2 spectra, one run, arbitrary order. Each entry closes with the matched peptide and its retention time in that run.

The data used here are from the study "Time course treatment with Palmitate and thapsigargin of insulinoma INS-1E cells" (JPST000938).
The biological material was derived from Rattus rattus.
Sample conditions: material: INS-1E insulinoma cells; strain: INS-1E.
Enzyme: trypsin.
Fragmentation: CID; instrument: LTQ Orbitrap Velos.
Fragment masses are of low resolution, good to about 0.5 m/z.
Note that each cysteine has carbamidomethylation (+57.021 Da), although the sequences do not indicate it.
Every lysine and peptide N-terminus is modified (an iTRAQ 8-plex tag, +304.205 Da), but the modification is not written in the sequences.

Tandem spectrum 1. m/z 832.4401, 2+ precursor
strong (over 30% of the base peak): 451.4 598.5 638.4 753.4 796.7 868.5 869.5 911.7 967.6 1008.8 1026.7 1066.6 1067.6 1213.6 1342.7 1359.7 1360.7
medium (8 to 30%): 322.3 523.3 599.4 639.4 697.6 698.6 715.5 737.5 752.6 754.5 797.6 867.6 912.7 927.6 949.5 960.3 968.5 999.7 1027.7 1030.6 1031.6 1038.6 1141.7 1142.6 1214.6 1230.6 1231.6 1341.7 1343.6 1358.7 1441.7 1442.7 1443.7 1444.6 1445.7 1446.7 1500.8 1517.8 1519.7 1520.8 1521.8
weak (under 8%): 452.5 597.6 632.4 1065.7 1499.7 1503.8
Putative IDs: {"W[Dioxidation]DDDVVFK": "90%"}
Matched peaks: 451.4 [y1]; 452.5 [y1 M+1]; 523.3 [b1]; 598.5 [y2]; 599.4 [y2 M+1]; 638.4 [b2]; 639.4 [b2 M+1]; 697.6 [y3]; 698.6 [y3 M+1]; 753.4 [b3]; 754.5 [b3 M+1]; 796.7 [y4]; 797.6 [y4 M+1]; 868.5 [b4]; 869.5 [b4 M+1]; 911.7 [y5]; 912.7 [y5 M+1]; 949.5 [b5-H2O]; 967.6 [b5]; 968.5 [b5 M+1]; 1026.7 [y6]; 1027.7 [y6 M+1]; 1038.6 [a6]; 1066.6 [b6]; 1067.6 [b6 M+1]; 1141.7 [y7]; 1142.6 [y7 M+1]; 1213.6 [b7]; 1214.6 [b7 M+1]
RT: 48.0 min

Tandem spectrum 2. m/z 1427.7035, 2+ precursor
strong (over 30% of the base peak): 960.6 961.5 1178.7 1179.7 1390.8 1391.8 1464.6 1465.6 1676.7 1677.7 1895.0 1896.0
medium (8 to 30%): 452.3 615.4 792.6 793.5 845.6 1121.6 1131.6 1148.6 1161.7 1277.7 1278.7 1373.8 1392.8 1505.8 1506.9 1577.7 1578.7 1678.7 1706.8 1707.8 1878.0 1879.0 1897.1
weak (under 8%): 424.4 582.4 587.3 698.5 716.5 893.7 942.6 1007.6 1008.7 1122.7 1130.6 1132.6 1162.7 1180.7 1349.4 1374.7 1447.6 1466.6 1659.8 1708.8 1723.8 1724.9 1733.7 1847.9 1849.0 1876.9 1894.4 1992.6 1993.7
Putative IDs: {"FYTEDGNW[Dioxidation]DLVGNNTPIFFIR": "90%"}
Matched peaks: 424.4 [a1]; 452.3 [b1]; 582.4 [y4]; 587.3 [a2]; 615.4 [b2]; 698.5 [b3-H2O]; 716.5 [b3]; 792.6 [y6]; 793.5 [y6 M+1]; 845.6 [b4]; 893.7 [y7]; 942.6 [b5-H2O]; 960.6 [b5]; 961.5 [b5 M+1]; 1007.6 [y8]; 1008.7 [y8 M+1]; 1121.6 [y9]; 1122.7 [y9 M+1]; 1131.6 [b7]; 1132.6 [b7 M+1]; 1161.7 [y10-NH3]; 1162.7 [y10-NH3 M+1]; 1178.7 [y10]; 1179.7 [y10 M+1]; 1277.7 [y11]; 1278.7 [y11 M+1]; 1373.8 [y12-NH3]; 1374.7 [y12-NH3 M+1]; 1390.8 [y12]; 1391.8 [y12 M+1]; 1447.6 [b9-NH3]; 1464.6 [b9]; 1465.6 [b9 M+1]; 1505.8 [y13]; 1506.9 [y13 M+1]; 1577.7 [b10]; 1578.7 [b10 M+1]; 1659.8 [b11-NH3]; 1676.7 [b11]; 1677.7 [b11 M+1]; 1706.8 [y14-NH3]; 1707.8 [y14-NH3 M+1]; 1723.8 [y14]; 1724.9 [y14 M+1]; 1733.7 [b12]; 1847.9 [b13]; 1849.0 [b13 M+1]; 1876.9 [y16-H2O]; 1878.0 [y16-NH3]; 1879.0 [y16-NH3 M+1]; 1895.0 [y16]; 1896.0 [y16 M+1]
RT: 64.9 min